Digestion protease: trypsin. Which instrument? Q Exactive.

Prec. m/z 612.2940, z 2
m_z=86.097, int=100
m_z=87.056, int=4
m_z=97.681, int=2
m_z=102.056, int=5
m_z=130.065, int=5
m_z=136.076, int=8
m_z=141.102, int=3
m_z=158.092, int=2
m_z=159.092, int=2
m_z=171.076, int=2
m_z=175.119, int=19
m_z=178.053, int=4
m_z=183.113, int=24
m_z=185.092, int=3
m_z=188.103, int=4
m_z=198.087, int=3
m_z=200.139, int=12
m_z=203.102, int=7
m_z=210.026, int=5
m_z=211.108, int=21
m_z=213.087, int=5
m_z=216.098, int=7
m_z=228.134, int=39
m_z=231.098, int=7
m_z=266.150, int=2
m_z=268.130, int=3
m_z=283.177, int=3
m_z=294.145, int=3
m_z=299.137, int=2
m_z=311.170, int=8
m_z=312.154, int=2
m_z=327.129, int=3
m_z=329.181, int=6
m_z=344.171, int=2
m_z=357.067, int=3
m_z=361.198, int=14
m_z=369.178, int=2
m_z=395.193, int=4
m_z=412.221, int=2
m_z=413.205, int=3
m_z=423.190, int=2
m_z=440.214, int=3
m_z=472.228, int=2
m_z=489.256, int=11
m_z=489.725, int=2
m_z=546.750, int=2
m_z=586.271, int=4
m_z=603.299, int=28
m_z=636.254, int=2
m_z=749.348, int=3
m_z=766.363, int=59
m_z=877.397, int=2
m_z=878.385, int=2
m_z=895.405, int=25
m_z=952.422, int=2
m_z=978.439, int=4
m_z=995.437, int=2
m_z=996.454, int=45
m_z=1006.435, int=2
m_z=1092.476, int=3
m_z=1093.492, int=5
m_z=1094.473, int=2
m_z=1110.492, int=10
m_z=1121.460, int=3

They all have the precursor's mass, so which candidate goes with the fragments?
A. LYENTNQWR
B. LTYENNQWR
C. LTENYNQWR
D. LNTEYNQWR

Pick D, LNTEYNQWR. Matches (b and y ions) = 5 for A, 5 for B, 6 for C and 10 for D.

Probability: 99%
Peaks accounted for: 86.097: L/I immonium | 87.056: N immonium | 102.056: E immonium | 136.076: Y immonium | 158.092: y1-17 | 159.092: W immonium | 175.119: y1 | 188.103: int. NT-28 | 198.087: int. NT-18 | 200.139: a2 | 203.102: int. TE-28 | 211.108: b2-17 | 213.087: int. TE-18 | 216.098: int. NT | 228.134: b2 | 231.098: int. TE | 311.170: b3-18 | 312.154: b3-17 | 329.181: b3 | 344.171: y2-17 | 361.198: y2 | 440.214: b4-18 | 472.228: y3-17 | 489.256: y3 | 489.725: y7-18^2+ | 546.750: y8-18^2+ | 586.271: y4-17 | 603.299: y4 | 766.363: y5 | 877.397: y6-18 | 878.385: y6-17 | 895.405: y6 | 978.439: y7-18 | 996.454: y7 | 1092.476: y8-18 | 1110.492: y8